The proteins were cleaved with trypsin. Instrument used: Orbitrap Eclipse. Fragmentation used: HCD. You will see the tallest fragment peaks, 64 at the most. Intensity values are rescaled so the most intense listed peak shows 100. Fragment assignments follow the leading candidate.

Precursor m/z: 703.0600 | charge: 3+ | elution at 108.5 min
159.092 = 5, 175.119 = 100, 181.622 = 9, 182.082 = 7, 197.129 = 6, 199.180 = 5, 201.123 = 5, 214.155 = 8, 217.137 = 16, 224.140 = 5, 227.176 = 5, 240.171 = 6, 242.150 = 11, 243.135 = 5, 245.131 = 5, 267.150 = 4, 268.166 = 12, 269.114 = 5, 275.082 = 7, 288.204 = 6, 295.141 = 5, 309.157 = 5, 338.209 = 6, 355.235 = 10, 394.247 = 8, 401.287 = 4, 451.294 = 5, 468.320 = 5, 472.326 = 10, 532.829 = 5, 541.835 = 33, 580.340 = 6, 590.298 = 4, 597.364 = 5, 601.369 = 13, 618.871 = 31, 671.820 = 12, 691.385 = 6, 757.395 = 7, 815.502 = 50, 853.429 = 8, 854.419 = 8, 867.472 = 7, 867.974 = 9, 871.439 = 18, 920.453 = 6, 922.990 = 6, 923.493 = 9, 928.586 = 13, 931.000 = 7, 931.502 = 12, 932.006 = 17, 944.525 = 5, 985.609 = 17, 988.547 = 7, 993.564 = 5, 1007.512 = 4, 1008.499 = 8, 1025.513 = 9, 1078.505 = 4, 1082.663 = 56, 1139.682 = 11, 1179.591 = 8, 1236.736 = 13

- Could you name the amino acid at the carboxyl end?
  R (arginine).

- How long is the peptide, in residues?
  Number of residues: 19.

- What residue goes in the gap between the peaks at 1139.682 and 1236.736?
  gap=97.054; residue=proline (P); residue mass=97.053

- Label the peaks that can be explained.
  175.119 is y1 | 288.204 is y2 | 401.287 is y3 | 472.326 is y4 | 601.369 is y5 | 815.502 is y7 | 928.586 is y8 | 985.609 is y9 | 1082.663 is y10 | 541.835 is y10++ | 1139.682 is y11 | 1236.736 is y12 | 618.871 is y12++ | 242.150 is b2 | 355.235 is b3 | 468.320 is b4 | 597.364 is b5 | 757.395 is b6 | 871.439 is b7 | 1025.513 is b9 | 1179.591 is b11 | 532.829 is y10-H2O++ | 867.974 is y16-H2O++ | 224.140 is b2-H2O | 338.209 is b3-NH3 | 451.294 is b4-NH3 | 580.340 is b5-NH3 | 853.429 is b7-H2O | 854.419 is b7-NH3 | 1007.512 is b9-H2O | 214.155 is a2 | 199.180 is LL-CO internal | 227.176 is LL internal | 243.135 is LE internal | 268.166 is PGI internal | 275.082 is C[+57.0215]N internal | 309.157 is PGPG internal

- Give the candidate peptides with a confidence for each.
    QLLLEC[+57.0215]NPGPGILTEALLR (near certain)

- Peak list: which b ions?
  b2, b3, b4, b5, b6, b7, b9 and b11.

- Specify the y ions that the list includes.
  y1, y2, y3, y4, y5, y7, y8, y9, y10, y11 and y12.

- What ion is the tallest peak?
  The m/z 175.119 peak is y1, meaning the last residue (R), charge 1+.